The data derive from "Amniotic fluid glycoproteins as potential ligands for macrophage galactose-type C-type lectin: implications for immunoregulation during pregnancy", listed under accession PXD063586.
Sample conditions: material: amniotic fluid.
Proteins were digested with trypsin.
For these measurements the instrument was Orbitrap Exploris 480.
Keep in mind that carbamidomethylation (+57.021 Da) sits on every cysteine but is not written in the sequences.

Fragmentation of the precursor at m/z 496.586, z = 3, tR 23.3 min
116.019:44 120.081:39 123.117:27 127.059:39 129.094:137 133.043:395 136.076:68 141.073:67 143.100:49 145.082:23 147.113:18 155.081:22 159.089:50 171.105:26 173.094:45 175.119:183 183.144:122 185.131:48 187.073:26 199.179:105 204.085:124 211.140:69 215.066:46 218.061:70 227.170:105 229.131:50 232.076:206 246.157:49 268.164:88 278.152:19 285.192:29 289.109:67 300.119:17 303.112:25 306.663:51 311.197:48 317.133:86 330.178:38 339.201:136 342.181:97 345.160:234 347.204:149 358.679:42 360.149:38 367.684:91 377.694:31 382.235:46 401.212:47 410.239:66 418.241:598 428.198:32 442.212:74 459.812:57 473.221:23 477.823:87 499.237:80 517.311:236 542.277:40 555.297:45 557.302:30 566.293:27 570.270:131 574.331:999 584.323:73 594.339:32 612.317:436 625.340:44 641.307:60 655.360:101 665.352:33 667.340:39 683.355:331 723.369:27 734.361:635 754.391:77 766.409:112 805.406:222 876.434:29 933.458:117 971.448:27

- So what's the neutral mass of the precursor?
  The calculation (m/z − 1.00728) × 3 returns 1486.736 Da.

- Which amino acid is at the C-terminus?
  Arginine, i.e. R.

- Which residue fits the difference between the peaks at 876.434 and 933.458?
  Subtraction gives 57.024, which matches the residue mass of glycine (G) (57.021).

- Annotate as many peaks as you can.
  175.119: y1, 246.157: y2, 347.204: y3, 418.241: y4, 517.311: y5, 574.331: y6, 734.361: y7, 367.684: y7^2, 805.406: y8, 876.434: y9, 933.458: y10, 232.076: b2, 345.160: b3, 442.212: b4, 555.297: b5, 612.317: b6, 683.355: b7, 754.391: b8, 971.448: b10, 229.131: y2-NH3, 330.178: y3-NH3, 401.212: y4-NH3, 557.302: y6-NH3, 358.679: y7-H2O^2, 655.360: y14-H2O^2, 133.043: a1, 584.323: a6, 155.081: int AT-H2O, 173.094: int AT, 185.131: int AL, 218.061: int CG, 268.164: int PLG, 303.112: int AAC, 339.201: int PLGA, 410.239: int PLGAA, 570.270: int PLGAAC

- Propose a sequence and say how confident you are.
  CALPLGAACGVATAR
Confidence in the match: almost certain

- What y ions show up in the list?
  y1, y2, y3, y4, y5, y6, y7, y8, y9 and y10.

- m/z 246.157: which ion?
  It is y2 at m/z 246.157: the last 2 residues (AR), charge 1+.

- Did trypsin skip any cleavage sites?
  Count: 0.

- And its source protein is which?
  Insulin-like growth factor-binding protein 1 (IGFBP1, P08833), residues 63 to 77.